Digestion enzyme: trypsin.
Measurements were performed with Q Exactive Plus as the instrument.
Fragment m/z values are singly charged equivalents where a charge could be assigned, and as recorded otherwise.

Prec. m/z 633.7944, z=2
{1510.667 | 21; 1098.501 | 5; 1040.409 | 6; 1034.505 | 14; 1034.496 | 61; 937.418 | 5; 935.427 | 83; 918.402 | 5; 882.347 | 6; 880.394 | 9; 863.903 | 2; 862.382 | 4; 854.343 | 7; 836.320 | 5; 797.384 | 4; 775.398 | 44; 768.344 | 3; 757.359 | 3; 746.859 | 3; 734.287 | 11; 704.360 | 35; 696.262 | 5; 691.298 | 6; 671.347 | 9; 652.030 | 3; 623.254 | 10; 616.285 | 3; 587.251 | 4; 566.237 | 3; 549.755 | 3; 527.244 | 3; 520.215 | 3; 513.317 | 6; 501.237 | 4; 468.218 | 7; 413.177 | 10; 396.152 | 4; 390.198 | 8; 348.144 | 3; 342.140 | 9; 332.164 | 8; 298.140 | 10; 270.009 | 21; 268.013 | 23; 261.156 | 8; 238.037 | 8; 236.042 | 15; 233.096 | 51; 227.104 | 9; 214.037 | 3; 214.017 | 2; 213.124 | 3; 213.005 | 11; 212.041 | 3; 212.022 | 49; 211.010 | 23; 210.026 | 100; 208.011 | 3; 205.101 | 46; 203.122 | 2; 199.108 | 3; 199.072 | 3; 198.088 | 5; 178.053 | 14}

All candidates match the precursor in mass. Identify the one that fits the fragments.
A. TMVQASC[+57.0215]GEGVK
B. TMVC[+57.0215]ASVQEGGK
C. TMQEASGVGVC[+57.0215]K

It's B: TMVC[+57.0215]ASVQEGGK.

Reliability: high
Ion assignments: 205.10 [a(2)] | 233.10 [b(2)] | 261.16 [y(3)] | 332.16 [b(3)] | 390.20 [y(4)] | 468.22 [y(9)²⁺] | 704.36 [y(7)] | 775.40 [y(8)] | 918.40 [y(9)-NH3] | 935.43 [y(9)] | 1034.50 [y(10)]